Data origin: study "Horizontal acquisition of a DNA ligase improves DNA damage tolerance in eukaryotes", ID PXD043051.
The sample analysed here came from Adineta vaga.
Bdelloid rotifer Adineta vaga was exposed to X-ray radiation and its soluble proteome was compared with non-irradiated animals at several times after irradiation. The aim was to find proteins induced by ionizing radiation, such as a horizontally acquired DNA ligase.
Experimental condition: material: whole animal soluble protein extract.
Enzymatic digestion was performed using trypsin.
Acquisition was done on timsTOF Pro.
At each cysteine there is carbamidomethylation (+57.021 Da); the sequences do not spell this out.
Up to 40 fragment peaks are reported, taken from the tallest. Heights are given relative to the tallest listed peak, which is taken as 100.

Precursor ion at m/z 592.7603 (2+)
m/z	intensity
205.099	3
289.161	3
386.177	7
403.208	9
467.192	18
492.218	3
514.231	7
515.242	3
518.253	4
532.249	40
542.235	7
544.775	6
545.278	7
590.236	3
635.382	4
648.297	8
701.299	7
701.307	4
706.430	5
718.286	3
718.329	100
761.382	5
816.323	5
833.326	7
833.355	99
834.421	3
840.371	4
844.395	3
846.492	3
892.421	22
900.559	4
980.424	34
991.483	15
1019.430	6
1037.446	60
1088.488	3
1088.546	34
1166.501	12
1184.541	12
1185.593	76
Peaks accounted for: 289.161 y2; 403.208 y3; 532.249 y4; 718.329 y5; 833.355 y6; 980.424 y7; 1037.446 y8; 205.099 b2; 467.192 b4; 386.177 y3-NH3; 701.299 y5-NH3; 816.323 y6-NH3; 1019.430 y8-H2O
Call: FGFDWENNR 0.99
Elemental formula: C54H69N15O16 | Monoisotopic mass: 1183.5047 Da | Precursor error: +1.2 ppm | Backbone bonds with an ion: 7 of 8 | Measured neutral mass: 1183.506 Da | Residues whose order the peaks leave open: N8-R9